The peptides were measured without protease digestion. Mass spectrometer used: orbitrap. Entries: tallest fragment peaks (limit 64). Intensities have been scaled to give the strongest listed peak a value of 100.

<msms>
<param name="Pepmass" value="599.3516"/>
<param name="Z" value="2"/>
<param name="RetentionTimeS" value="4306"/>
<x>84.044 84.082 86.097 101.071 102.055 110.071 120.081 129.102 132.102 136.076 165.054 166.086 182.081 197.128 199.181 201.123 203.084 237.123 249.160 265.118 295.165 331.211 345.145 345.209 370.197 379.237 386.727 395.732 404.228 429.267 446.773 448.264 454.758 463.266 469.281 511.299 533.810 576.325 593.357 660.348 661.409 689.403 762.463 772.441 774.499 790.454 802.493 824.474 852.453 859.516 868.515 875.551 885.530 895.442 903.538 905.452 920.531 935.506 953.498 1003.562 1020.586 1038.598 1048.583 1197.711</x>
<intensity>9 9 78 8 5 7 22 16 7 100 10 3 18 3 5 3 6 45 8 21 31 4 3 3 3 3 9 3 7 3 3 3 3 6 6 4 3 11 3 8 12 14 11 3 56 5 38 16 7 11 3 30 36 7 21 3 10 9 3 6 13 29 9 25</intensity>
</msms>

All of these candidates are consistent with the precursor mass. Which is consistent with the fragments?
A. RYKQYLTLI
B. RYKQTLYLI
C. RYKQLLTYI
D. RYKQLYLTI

Option C. Series b and y, matched ions: 5 for A, 6 for B, 9 for C and 6 for D.

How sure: 99%
Explained peaks: 132.102 (y(1)) | 295.165 (y(2)) | 448.264 (b(3)) | 576.325 (b(4)) | 689.403 (b(5)) | 345.209 (b(5)(2+)) | 802.493 (b(6)) | 903.538 (b(7)) | 533.810 (b(8)(2+)) | 885.530 (b(7)-18) | 1048.583 (b(8)-18) | 661.409 (a(5)) | 774.499 (a(6)) | 875.551 (a(7)) | 237.123 (internal-TY-28) | 265.118 (internal-TY) | 84.044 (imm. Q-17) | 84.082 (imm. K-17) | 86.097 (imm. L/I) | 101.071 (imm. Q) | 136.076 (imm. Y)